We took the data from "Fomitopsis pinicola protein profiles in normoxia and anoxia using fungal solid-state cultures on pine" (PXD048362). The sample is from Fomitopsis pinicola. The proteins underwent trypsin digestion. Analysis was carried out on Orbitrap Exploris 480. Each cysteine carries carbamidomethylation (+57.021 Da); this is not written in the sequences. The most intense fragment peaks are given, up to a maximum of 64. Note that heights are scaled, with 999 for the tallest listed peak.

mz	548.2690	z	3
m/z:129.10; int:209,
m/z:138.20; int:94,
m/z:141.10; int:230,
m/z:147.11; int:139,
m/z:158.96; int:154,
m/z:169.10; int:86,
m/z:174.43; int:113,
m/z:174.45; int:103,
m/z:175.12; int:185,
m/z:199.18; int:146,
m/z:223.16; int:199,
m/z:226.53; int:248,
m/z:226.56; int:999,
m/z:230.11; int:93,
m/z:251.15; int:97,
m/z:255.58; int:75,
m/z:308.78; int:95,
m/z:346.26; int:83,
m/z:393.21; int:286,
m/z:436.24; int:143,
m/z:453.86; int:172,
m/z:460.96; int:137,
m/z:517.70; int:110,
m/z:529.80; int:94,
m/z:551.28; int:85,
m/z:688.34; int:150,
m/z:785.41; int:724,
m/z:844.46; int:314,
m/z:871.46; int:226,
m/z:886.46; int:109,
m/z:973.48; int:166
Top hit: APSAAGSGASTPYGHGVR, probability 0.90
PTMs: none
Formula: C69H107N23O24
Calculated monoisotopic mass: 1641.7859 Da
Backbone bonds with an ion: 6 of 17
From protein: Actin-like ATPase domain-containing protein (FOMPIDRAFT_1134789, S8DL27)
Protein positions: 382-399
Stretches of unproven order: A1-P2, S3-S7, G8-A9, P12-V17
Marked peaks:
141.10 → a2
169.10 → b2
175.12 → y1
230.11 → int SAA
393.21 → y7(2+)
551.28 → y11(2+)
785.41 → y7
886.46 → y8
973.48 → y9